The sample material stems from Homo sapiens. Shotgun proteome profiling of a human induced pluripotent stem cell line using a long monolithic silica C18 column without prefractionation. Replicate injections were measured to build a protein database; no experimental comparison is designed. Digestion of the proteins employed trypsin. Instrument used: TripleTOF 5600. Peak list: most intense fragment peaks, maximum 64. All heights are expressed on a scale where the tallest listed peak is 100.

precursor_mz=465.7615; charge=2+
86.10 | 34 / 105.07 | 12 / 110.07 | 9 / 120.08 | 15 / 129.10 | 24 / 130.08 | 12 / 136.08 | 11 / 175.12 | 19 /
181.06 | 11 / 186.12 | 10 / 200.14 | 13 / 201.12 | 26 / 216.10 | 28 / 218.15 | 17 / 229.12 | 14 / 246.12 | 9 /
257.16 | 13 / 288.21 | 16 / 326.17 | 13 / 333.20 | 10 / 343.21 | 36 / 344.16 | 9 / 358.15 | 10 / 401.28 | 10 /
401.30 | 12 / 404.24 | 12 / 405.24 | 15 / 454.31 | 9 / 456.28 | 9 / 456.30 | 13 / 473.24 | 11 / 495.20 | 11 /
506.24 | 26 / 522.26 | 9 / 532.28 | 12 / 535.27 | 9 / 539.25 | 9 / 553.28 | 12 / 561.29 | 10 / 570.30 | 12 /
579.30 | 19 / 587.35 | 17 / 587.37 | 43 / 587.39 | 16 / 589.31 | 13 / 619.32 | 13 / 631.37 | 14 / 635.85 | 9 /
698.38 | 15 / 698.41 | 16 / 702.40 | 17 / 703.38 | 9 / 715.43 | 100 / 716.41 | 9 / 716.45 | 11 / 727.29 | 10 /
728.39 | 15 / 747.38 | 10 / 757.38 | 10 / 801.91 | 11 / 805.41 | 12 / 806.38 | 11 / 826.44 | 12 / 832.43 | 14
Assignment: SQQWLLR
Chance of being right: 0.99
Chemical formula: C42H67N13O11; Precursor mass error: +0.2 ppm; Backbone bonds with an ion: 4 of 6; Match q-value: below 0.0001; Residues whose order the peaks leave open: S1-Q2, W4-L5
Peak assignments: 175.12 = y1, 288.21 = y2, 587.37 = y4, 715.43 = y5, 216.10 = b2, 344.16 = b3, 698.41 = y5-NH3, 86.10 = immonium L/I